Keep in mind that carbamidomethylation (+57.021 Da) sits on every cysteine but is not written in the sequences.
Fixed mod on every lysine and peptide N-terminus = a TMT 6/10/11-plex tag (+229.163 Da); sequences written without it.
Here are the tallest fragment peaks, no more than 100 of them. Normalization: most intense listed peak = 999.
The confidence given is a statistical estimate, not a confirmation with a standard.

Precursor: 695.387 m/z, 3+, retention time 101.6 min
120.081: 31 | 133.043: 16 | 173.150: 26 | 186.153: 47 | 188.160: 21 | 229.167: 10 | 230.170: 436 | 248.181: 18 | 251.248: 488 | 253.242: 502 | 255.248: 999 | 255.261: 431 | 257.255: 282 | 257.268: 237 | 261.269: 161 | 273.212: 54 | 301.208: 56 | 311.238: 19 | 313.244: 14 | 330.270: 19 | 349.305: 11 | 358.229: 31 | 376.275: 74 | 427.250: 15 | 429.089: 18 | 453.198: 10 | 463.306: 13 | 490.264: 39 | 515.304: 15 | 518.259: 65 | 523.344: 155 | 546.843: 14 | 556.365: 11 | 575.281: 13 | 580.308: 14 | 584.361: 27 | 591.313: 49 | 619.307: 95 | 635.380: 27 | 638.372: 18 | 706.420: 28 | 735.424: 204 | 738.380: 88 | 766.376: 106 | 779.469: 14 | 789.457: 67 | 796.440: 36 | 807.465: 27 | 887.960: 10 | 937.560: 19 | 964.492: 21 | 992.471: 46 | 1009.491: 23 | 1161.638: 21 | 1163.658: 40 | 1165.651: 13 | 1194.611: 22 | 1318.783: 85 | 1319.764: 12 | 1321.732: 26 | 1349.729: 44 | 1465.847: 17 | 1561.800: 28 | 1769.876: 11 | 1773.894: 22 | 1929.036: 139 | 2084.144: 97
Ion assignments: {"y1": 376.275, "y2": 523.344, "y3": 638.372, "y4": 735.424, "y5^2": 546.843, "y7": 1318.783, "y8": 1465.847, "b1": 301.208, "b2": 358.229, "b3": 518.259, "b4": 619.307, "b5": 766.376, "b7": 992.471, "b8": 1349.729, "b10": 1561.800, "a1": 273.212, "a3": 490.264, "a4": 591.313, "a5": 738.380, "a8": 1321.732, "parent": 2084.144, "F immonium": 120.081, "C(cam) immonium": 133.043, "intact tag": 230.170}
Match: AGCTFPEKPDFK
Conf.: 99%
Mods: only the fixed ones; Intensity explained: 32%; Cleavages seen: 10 of 11; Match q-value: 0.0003; Order not shown by the fragments: P6-E7

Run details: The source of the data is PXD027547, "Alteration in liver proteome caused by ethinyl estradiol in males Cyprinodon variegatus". Sample: Cyprinodon variegatus. Sample conditions: run type: fraction series; material: liver; sex: male; TMT mix: 5 ethinyl estradiol 100 ng/L pools and 5 solvent control (DMSO) pools; time: 7 days exposure. Digested with trypsin. Data acquired on LTQ Orbitrap Elite.